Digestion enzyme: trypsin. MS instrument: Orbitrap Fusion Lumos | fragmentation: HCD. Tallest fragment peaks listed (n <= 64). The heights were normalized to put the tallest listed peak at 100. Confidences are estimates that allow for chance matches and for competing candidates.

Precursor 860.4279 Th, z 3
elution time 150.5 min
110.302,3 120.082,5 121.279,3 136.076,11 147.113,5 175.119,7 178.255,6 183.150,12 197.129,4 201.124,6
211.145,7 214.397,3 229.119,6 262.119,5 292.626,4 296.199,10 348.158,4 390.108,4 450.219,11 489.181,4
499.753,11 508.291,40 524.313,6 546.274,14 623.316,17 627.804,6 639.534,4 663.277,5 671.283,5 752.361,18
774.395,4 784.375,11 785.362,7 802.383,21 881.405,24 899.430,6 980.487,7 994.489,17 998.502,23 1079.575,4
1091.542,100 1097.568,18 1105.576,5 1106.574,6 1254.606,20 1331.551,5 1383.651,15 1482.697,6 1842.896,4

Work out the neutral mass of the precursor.
2578.262 Da, which is the difference m/z − 1.00728 multiplied by 3.

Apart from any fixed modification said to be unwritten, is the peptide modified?
Yes. The peptide carries the following: carbamidomethylation on C4 and deamidation on N18.

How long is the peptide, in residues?
Peptide length = 22 residues.

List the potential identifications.
  LSLC[Carbamidomethyl]NDVPVVVEYPIEEN[Deamidated]GYLR	99%

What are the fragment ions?
136.08 is immonium Y, 175.12 is y1, 183.15 is internal-PI-28, 197.13 is internal-VP, 201.12 is b2, 211.15 is internal-PI, 229.12 is internal-VE, 296.20 is b3-18, 390.11 is internal-C[Carbamidomethyl]ND, 489.18 is internal-C[Carbamidomethyl]NDV, 508.29 is y4, 524.31 is internal-PVVVE, 546.27 is y9(2+), 623.32 is y5, 627.80 is y10(2+), 752.36 is y6, 784.38 is b7-18, 785.36 is b7-17, 802.38 is b7, 881.41 is y7, 899.43 is b8, 980.49 is b9-18, 994.49 is y8, 998.50 is b9, 1091.54 is y9, 1097.57 is b10, 1254.61 is y10, 1383.65 is y11

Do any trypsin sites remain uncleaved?
No site was missed.

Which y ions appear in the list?
y1, y4, y5, y6, y7, y8, y9, y10 and y11.

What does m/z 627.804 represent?
Ion y10(2+) is the peak at m/z 627.804: the last 10 residues (YPIEENGYLR), charge 2+.